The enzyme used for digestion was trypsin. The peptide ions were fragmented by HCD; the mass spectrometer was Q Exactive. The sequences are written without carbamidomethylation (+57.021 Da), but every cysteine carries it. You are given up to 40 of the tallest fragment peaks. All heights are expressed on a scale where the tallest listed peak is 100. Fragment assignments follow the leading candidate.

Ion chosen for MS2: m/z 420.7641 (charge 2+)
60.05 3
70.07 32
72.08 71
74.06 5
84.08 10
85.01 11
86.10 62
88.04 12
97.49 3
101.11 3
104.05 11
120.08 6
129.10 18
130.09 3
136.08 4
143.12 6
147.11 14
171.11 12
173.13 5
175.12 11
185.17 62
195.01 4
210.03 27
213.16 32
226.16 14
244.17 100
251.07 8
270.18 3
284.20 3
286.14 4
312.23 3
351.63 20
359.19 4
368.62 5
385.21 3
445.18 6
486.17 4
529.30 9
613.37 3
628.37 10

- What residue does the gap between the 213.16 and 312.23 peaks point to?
  Between the peaks lies a gap of 99.07, matching valine (V), for which the residue mass is 99.07.

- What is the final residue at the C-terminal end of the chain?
  K = lysine.

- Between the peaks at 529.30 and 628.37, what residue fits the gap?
  The gap equals 99.07 and corresponds to valine (V), which has a residue mass of 99.07.

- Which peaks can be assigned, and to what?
  147.11 (y1), 244.17 (y2), 359.19 (y3), 529.30 (y5), 628.37 (y6), 213.16 (b2), 312.23 (b3), 129.10 (y1-H2O), 130.09 (y1-NH3), 226.16 (y2-H2O), 185.17 (a2), 143.12 (int(VA-CO)), 171.11 (int(VA)), 270.18 (int(VAV)), 284.20 (int(LVA)), 286.14 (int(AVD)), 385.21 (int(VAVD)), 70.07 (Imm-P), 72.08 (Imm-V), 84.08 (Imm-K-NH3), 86.10 (Imm-L/I), 88.04 (Imm-D), 101.11 (Imm-K)

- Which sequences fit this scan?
  VLVAVDPK (confidence 98%)

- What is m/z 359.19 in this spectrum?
  That's y3 at m/z 359.19, in other words the last 3 residues (DPK), charge 1+.

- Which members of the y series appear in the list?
  y1, y2, y3, y5 and y6.

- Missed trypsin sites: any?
  Zero missed sites.

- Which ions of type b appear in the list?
  b2 and b3.